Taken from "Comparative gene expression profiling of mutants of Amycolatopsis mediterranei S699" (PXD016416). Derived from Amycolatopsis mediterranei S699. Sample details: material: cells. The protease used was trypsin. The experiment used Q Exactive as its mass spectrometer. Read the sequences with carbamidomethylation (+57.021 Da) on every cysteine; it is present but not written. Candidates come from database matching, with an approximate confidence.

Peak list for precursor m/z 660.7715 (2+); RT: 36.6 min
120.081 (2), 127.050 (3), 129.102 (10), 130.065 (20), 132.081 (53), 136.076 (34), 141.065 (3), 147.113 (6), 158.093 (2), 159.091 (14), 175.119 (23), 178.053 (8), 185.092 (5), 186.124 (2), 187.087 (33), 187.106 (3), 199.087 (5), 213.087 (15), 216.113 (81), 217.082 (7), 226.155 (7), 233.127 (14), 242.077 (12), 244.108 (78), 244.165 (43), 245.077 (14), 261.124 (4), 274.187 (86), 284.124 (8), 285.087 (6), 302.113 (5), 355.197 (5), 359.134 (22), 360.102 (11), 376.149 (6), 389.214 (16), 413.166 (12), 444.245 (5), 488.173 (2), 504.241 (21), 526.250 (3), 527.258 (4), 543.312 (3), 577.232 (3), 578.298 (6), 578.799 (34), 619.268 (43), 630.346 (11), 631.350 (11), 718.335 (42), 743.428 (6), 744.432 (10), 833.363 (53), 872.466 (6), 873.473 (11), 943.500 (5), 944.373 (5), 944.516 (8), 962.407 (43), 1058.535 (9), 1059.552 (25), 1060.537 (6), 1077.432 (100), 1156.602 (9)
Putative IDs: {"GWDEDVDDDVR": "99%"}
Modifications: none; Mass error: +1.4 ppm; Share of listed intensity explained: 57%; From protein: DUF3052 domain-containing protein (RAM_10745, A0A9R0NU10); Protein positions: 28-38; Protein's organism: Amycolatopsis mediterranei; Precursor neutral mass: 1319.528 Da; Stretches of unproven order: G1-W2
Assignments:
  1077.43 y9
  274.19 y2
  216.11 a2
  244.11 b2
  833.36 y7
  619.27 y5
  962.41 y8
  718.34 y6
  175.12 y1
  359.13 b3
  504.24 y4
  389.21 y3
  245.08 internal DE
  159.09 immonium W
  360.10 internal DED
  217.08 internal DE-CO
  302.11 internal WD
  488.17 b4
  158.09 y1-NH3